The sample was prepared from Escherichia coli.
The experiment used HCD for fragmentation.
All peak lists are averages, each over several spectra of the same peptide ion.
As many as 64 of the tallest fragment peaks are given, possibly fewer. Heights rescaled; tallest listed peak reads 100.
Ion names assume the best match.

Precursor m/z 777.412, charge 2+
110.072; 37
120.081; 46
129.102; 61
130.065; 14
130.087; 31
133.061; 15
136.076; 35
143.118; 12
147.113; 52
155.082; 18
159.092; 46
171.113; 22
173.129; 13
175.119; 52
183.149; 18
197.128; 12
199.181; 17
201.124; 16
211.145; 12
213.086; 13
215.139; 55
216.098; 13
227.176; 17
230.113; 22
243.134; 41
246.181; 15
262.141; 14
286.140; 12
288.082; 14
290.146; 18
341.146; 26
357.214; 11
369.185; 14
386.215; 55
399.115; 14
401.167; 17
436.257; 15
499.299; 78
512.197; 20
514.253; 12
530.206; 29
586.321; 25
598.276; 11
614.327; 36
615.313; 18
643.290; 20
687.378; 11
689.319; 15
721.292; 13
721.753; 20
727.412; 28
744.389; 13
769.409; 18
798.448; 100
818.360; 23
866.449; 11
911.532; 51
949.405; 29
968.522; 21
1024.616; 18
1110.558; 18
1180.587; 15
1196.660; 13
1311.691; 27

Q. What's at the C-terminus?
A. Arginine (R)

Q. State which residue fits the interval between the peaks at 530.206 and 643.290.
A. The spacing comes out at 113.084. That corresponds to leucine or isoleucine (L/I), residue mass 113.084.

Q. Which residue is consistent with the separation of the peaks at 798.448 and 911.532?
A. Observed 113.084, residue mass 113.084, matched to leucine or isoleucine (L/I).

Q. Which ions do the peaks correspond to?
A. 175.119: y1; 215.139: a2; 243.134: b2; 286.140: internal GDL; 288.082: internal DGD; 369.185: y3-NH3; 386.215: y3; 401.167: internal DGDL; 499.299: y4; 512.197: b5-H2O; 530.206: b5; 614.327: y5; 643.290: b6; 727.412: y6; 798.448: y7; 911.532: y8; 1024.616: y9; 1196.660: y11; 1311.691: y12

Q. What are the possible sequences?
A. IEDGDLIAIDIPNR (secure)

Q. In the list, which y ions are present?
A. y1, y3, y4, y5, y6, y7, y8, y9, y11 and y12.

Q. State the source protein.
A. Dihydroxy-acid dehydratase (ilvD, P05791), residues 541 to 554.